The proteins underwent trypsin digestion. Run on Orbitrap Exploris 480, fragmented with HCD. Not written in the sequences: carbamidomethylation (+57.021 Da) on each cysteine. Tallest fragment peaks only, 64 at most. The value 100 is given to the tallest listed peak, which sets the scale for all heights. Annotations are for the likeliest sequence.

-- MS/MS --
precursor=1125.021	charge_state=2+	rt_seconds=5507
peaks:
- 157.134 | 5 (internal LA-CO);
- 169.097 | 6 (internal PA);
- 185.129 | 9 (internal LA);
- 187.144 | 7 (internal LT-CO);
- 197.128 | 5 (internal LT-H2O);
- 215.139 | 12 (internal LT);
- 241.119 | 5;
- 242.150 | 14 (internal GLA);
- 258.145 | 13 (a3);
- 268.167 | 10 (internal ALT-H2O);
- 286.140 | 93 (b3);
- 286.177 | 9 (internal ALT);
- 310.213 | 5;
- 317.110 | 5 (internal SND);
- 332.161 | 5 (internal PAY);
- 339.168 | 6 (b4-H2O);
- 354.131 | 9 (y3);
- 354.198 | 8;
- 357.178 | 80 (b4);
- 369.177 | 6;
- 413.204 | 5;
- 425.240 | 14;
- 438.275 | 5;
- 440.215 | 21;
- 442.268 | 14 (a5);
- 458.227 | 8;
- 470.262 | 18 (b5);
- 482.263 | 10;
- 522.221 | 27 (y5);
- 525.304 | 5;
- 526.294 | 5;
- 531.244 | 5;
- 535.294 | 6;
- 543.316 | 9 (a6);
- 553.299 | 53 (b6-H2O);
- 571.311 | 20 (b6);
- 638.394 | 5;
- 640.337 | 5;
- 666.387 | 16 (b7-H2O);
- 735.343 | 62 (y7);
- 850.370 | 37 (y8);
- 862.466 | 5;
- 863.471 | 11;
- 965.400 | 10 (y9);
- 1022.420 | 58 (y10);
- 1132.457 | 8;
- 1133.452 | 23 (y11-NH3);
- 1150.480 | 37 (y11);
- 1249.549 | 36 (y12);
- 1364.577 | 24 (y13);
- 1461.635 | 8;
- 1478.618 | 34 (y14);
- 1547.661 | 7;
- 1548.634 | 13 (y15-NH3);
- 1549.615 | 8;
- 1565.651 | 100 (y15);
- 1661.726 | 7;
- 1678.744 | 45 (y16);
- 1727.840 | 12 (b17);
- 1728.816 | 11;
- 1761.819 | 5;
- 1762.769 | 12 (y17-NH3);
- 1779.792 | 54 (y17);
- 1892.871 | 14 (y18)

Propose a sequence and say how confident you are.
DGLALTLSNDVQGDDGRPAYGD
Confidence in the match: 99%

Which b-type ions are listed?
b3, b4, b5, b6 and b17.

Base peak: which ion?
The ion observed at m/z 1565.651 is y15. It represents the last 15 residues (SNDVQGDDGRPAYGD), charge 1+.

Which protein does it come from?
Low molecular mass lipoprotein 3 (LP3, Q00802), residues 114 to 135; number of other genes with the same peptide: 2.